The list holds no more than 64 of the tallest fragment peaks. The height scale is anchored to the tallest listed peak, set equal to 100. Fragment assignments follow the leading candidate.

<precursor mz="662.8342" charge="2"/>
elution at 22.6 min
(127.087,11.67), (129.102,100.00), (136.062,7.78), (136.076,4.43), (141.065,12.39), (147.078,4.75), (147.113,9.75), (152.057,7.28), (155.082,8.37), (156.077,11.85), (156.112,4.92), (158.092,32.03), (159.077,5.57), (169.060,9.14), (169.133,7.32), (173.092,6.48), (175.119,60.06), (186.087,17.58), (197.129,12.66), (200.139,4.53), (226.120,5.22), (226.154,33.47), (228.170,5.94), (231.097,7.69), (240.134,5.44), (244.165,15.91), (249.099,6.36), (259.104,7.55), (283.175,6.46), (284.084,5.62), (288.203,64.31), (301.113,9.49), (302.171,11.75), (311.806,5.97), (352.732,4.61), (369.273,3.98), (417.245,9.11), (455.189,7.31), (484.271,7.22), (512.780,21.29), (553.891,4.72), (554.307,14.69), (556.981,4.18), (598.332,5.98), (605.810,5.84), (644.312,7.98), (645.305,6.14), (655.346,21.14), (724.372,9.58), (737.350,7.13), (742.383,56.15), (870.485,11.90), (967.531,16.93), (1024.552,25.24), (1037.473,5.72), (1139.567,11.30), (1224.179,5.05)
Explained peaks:
| m/z | ion |
|---|---|
| 127.087 | internal-GP-CO |
| 155.082 | internal-GP |
| 158.092 | a(2) |
| 169.060 | b(2)-NH3 |
| 175.119 | y(1) |
| 186.087 | b(2) |
| 226.154 | internal-PK |
| 283.175 | internal-GPK |
| 284.084 | b(3)-NH3 |
| 288.203 | y(2) |
| 301.113 | b(3) |
| 417.245 | y(3) |
| 455.189 | b(5) |
| 484.271 | y(8)^2 |
| 512.780 | y(9)^2 |
| 554.307 | y(4) |
| 605.810 | y(11)^2 |
| 655.346 | y(5) |
| 724.372 | y(6)-H2O |
| 742.383 | y(6) |
| 870.485 | y(7) |
| 967.531 | y(8) |
| 1024.552 | y(9) |
| 1037.473 | b(10) |
Peptide matches:
1. NADGPKSTHEIR (0.99)
Modified residues: none; Share of listed intensity explained: 59%; Backbone bonds with an ion: 11 of 11; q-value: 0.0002; Neutral mass: 1323.654 Da; Stretches of unproven order: none

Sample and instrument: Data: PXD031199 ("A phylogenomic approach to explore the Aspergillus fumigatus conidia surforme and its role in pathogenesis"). The sample: material: conidial surface peptides (trypsin shaving); medium: potato dextrose agar. The proteins underwent trypsin digestion. Acquisition was done on Q Exactive HF.